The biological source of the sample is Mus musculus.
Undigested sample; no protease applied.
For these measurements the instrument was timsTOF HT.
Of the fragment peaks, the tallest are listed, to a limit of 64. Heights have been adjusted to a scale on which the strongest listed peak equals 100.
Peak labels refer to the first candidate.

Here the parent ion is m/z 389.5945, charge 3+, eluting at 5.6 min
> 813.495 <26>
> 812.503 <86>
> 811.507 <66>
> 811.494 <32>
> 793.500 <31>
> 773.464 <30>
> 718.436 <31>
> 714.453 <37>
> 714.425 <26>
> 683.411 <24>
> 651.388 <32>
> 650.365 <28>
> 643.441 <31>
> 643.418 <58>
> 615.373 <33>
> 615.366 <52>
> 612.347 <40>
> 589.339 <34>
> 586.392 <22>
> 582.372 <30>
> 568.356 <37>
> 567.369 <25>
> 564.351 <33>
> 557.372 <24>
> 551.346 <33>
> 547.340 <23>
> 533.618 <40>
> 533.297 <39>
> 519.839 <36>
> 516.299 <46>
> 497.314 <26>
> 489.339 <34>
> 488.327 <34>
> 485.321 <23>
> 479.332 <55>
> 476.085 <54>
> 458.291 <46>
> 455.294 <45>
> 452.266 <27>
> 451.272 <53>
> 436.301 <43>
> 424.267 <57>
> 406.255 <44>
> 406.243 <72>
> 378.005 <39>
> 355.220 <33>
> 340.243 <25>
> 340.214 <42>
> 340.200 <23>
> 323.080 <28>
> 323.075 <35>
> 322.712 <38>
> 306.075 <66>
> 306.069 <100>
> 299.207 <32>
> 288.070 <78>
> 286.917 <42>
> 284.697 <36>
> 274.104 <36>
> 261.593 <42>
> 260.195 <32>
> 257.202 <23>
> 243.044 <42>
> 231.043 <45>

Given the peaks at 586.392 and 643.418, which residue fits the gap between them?
That is a gap of 57.026, so it matches glycine (G) (residue mass 57.021).

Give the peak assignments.
ion	m/z
y2+ +LK	260.20
y4+ +KT	489.34
y5+ +P	586.39
y6+ +G	643.42
y7+ +A	714.45
y8+ +P	811.51
y8++	406.26
y10++ +KV	519.84
b2+ +KK	257.20
y5-H2O++	284.70
y8-H2O+	793.50
b6-NH3+	564.35

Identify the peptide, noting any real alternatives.
KKVPAGPKTLK
Confidence: confident
Close rivals: nothing close

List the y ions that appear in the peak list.
y2, y4, y5, y6, y7, y8 and y10.